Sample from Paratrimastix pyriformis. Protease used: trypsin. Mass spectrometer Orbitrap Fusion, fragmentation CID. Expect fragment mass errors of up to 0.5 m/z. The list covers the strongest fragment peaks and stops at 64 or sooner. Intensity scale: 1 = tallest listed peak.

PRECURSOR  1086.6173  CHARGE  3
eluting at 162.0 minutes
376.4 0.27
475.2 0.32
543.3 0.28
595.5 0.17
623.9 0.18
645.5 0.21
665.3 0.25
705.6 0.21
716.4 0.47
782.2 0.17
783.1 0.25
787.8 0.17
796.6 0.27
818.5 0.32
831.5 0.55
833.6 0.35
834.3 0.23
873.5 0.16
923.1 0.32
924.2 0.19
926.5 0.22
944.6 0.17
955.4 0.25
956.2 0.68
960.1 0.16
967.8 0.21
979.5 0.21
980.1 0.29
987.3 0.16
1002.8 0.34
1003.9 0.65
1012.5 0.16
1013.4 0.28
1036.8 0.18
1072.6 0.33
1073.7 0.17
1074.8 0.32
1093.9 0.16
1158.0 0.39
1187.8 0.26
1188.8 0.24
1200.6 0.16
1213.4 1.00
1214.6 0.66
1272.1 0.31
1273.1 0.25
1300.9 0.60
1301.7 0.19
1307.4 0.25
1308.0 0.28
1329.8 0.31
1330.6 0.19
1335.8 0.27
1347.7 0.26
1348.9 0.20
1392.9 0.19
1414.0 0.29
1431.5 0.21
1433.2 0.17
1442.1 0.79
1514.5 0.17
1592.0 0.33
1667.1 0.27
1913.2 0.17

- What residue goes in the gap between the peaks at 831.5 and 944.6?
  Observed 113.1, residue mass 113.1, matched to leucine or isoleucine (L/I).

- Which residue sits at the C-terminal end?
  That is lysine (K).

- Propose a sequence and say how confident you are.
  1. (+229.16)-YVVNLHGAYTPFPGVLLDQLDAGLVK(+229.16) [firm]

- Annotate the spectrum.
  b25^2 at 1442.1 | y16^2 or y25^3 at 956.2 | y10 at 1300.9 | y6 at 831.5 | y5 at 716.4 | b19^2 at 1158.0 | b12 at 1592.0 | y8 at 1072.6 | b5 at 818.5 | y2 at 475.2 | b15^2 or y24^3 at 923.1 | b21^2 at 1272.1 | b10-18 at 1329.8 | y11 at 1414.0 | y1 at 376.4 | b23^2 at 1335.8 | y14 at 1667.1 | b12^2 at 796.6 | b10 at 1347.7 | y9 at 1187.8 | b22^2 at 1307.4 | b6 at 955.4 | y9 iso1 at 1188.8 | y14^2 at 834.3 | y7-18 at 926.5 | y4 at 645.5 | b4 at 705.6 | b16^2 at 979.5 | b10 iso1 at 1348.9 | b10-18 iso1 at 1330.6 | y10 iso1 at 1301.7 | b9^2 at 623.9 | y7 at 944.6 | y8 iso1 at 1073.7 | b18^2 at 1093.9 | b7 at 1012.5 | b14^2 at 873.5

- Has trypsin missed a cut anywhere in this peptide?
  Count: 0.

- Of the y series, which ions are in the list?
  y1, y2, y4, y5, y6, y7, y8, y9, y10, y11 and y14.

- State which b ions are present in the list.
  b4, b5, b6, b7, b9, b10, b12, b14, b16, b18, b19, b21, b22, b23 and b25.